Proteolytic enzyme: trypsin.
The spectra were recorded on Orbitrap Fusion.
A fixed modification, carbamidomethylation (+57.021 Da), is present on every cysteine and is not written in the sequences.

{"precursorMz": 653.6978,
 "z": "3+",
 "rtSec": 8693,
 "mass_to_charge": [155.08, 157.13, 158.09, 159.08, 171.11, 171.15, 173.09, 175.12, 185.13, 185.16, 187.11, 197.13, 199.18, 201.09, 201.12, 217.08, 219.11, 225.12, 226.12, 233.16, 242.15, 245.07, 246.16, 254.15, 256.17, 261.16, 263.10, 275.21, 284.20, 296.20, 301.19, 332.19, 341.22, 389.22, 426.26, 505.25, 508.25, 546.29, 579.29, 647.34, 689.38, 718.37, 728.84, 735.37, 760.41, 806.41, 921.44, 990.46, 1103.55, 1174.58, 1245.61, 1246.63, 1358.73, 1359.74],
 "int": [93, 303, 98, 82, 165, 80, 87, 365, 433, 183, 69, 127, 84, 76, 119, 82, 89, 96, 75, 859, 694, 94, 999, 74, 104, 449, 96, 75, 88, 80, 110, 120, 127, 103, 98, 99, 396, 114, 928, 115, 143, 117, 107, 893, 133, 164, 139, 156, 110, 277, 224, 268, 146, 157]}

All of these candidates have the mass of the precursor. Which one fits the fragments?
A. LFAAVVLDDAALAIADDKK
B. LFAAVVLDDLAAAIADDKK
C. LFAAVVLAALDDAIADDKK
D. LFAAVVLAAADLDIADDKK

LFAAVVLAALDDAIADDKK, option C. The matched b and y ions number 8 for A, 8 for B, 11 for C and 9 for D.

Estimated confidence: confident, 99%
What each peak is: 187.11 is y3-17^2+, 233.16 is a2, 242.15 is int AAV, 256.17 is int LAA, 261.16 is b2, 275.21 is y2, 332.19 is b3, 341.22 is int AAVV, 389.22 is int FAAV, 505.25 is y4, 579.29 is y11-17^2+, 689.38 is y6, 760.41 is y7, 990.46 is y9, 1103.55 is y10, 1174.58 is y11, 1245.61 is y12, 1358.73 is y13, 1359.74 is y13 isotope